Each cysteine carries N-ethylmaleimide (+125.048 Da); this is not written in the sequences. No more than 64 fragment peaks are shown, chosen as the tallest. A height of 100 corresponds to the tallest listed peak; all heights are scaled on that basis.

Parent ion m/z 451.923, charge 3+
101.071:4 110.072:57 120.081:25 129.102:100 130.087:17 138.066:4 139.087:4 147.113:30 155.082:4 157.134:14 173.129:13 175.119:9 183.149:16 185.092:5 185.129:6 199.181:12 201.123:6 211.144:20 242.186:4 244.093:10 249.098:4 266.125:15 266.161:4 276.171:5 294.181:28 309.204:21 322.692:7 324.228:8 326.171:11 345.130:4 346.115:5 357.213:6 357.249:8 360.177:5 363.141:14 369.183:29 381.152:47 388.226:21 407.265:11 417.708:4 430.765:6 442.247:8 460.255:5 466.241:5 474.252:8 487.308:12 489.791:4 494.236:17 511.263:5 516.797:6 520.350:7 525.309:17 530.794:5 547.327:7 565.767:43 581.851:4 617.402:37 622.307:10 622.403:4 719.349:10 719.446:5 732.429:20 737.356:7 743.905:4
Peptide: HQDLKDPLIFK
Confidence in the match: 99%
Modifications: none
Molecular formula: C63H100N16O17
Calculated mass: 1352.7452 Da
Cleavages seen: 9 of 10
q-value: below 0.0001
Protein's organism: Drosophila melanogaster
Measured neutral mass: 1352.747 Da
Matched peaks: 101.071: imm. Q, 110.072: imm. H, 120.081: imm. F, 129.102: y(1)-H2O, 130.087: y(1)-NH3, 147.113: y(1), 183.149: internal PL-CO, 211.144: internal PL, 242.186: internal LK, 244.093: internal QD, 249.098: b(2)-NH3, 266.125: b(2), 276.171: y(2)-H2O, 294.181: y(2), 309.204: y(5)(2+), 324.228: internal PLI, 326.171: internal DPL, 357.213: internal DLK, 360.177: b(6)-H2O(2+), 363.141: b(3)-H2O, 369.183: b(6)(2+), 381.152: b(3), 407.265: y(3), 417.708: b(7)(2+), 430.765: y(7)(2+), 466.241: a(4), 474.252: b(8)(2+), 487.308: y(8)(2+), 494.236: b(4), 520.350: y(4), 530.794: b(9)(2+), 617.402: y(5), 719.349: b(6)-H2O, 732.429: y(6), 737.356: b(6)

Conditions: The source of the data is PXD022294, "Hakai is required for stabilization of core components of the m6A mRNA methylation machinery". Material from Drosophila melanogaster was analysed. Sample conditions: strain: S2R+; material: cells; genotype: control knockdown (lacZ dsRNA). Proteins were subjected to digestion with trypsin. Measured on Q Exactive Plus (HCD).